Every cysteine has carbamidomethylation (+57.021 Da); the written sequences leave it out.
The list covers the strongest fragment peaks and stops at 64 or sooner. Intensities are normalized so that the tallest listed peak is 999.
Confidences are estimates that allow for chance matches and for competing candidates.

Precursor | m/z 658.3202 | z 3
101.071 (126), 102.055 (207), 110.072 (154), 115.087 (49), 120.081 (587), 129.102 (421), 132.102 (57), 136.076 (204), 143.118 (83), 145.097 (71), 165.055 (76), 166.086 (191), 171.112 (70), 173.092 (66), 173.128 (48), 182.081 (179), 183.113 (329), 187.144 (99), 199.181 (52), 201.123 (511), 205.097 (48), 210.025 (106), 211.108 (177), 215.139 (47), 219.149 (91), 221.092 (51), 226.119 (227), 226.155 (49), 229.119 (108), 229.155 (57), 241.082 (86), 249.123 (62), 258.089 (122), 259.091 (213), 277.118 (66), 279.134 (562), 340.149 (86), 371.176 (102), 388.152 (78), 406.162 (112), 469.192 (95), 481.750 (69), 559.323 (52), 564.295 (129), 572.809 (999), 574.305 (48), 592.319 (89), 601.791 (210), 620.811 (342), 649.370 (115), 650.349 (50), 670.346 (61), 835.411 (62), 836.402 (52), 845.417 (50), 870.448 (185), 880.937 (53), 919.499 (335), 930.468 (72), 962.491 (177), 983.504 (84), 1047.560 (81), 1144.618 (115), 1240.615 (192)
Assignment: EVEEFVPCIPKHTQPY (90%)
Mods: only the fixed ones
Chemical formula: C90H133N21O27S
Mass error: -0.6 ppm
Source protein: Dedicator of cytokinesis protein 9 (DOCK9, Q9BZ29)
Position in protein: 621-636
Observed mass: 1971.939 Da
Order not shown by the fragments: E1-V2, E3-F5, P7-I9, P10-Q14
Peak labels: y1 (182.081), y2 (279.134), y7 (870.448), y10 (1240.615), y10++ (620.811), y11++ (670.346), b2 (229.119), b2-H2O (211.108), b3-H2O (340.149), b4-H2O (469.192), a1 (102.055), a2 (201.123), int PCI (371.176), int EEF-H2O (388.152), int EEF (406.162), int PKHTQ (592.319), Imm-Q (101.071), Imm-H (110.072), Imm-F (120.081), Imm-Y (136.076)

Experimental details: The material is from Homo sapiens. The sample: material: prefrontal cortex, sarkosyl-insoluble filament extract; clinical group: FTLD-TDP type C; extract: sarkosyl-insoluble, chymotrypsin digest; fraction: 3. The sample was digested using chymotrypsin. The mass spectrometer used was Q Exactive Plus, with HCD as the fragmentation method.